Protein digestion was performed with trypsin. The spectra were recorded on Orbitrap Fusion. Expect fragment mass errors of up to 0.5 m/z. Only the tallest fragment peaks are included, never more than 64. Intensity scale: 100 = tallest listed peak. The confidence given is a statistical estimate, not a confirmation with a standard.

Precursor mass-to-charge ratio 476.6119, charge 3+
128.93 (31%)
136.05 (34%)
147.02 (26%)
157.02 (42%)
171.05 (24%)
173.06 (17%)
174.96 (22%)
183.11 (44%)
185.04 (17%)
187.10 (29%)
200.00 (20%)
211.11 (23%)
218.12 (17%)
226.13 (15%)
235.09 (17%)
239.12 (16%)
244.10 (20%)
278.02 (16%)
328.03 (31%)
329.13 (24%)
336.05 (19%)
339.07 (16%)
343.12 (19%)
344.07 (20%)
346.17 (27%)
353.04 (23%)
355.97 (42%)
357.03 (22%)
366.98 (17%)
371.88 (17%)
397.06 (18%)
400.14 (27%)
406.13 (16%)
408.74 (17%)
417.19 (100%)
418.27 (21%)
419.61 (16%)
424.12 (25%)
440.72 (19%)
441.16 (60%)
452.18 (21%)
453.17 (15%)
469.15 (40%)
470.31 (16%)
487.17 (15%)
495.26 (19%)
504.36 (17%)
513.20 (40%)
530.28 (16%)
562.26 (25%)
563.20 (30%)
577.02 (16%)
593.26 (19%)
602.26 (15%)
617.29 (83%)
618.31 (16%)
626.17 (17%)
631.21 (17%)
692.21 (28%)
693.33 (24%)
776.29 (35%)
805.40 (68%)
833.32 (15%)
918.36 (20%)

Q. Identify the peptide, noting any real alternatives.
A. {"LGINAIASASIAQAK": "almost certain, 99%"}

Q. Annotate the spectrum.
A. y1 at 147.02, b2 at 171.05, y2 at 218.12, y3 at 346.17, y4-NH3 at 400.14, b9 2+ at 406.13, y4 at 417.19, y4 13C at 418.27, b10-H2O 2+ at 440.72, b5-NH3 at 452.18, b5 at 469.15, b5 13C at 470.31, y5 at 530.28, y6 at 617.29, y6 13C at 618.31

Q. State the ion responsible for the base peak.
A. At m/z 417.19: y4, corresponding to the last 4 residues (AQAK), charge 1+.

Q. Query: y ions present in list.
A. y1, y2, y3, y4, y5 and y6.

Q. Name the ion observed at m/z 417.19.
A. The identity of the m/z 417.19 peak is y4: the last 4 residues (AQAK), charge 1+.

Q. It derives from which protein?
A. Aldo/keto reductase (Tery_2756, Q110Y5), residues 283 to 297.